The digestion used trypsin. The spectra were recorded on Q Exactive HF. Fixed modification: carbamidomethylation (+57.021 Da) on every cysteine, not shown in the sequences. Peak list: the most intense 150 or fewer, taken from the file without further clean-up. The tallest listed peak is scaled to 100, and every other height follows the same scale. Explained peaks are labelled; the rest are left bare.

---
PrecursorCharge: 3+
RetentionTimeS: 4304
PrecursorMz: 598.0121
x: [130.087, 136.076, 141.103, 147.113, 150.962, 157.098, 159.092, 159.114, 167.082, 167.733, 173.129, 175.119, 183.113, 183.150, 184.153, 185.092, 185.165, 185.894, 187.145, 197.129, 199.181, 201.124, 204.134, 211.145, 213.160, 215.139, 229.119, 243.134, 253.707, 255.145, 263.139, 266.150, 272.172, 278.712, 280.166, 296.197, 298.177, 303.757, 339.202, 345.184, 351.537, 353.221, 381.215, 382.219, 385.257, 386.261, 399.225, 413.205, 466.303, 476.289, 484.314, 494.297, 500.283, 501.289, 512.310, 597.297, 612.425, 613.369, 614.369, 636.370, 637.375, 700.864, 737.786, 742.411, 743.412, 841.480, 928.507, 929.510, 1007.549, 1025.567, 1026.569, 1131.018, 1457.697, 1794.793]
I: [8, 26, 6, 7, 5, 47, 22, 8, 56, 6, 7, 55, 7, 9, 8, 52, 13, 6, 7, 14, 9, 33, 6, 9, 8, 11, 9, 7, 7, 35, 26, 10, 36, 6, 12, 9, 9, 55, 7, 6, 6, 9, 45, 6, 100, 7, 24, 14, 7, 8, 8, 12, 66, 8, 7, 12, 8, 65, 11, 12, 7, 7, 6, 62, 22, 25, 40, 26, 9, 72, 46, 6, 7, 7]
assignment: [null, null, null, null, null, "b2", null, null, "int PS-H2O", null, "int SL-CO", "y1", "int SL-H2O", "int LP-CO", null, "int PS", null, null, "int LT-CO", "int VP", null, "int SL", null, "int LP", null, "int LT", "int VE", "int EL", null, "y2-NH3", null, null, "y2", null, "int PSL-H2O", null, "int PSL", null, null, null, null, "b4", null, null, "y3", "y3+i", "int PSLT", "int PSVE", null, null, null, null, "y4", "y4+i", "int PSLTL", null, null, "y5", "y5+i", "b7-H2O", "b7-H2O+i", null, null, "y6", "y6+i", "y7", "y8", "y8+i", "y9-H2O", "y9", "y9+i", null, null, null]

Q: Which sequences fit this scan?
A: {"VGVPSLTLPSVELDLPR": "near certain"}

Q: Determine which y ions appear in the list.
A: y1, y2, y3, y4, y5, y6, y7, y8 and y9.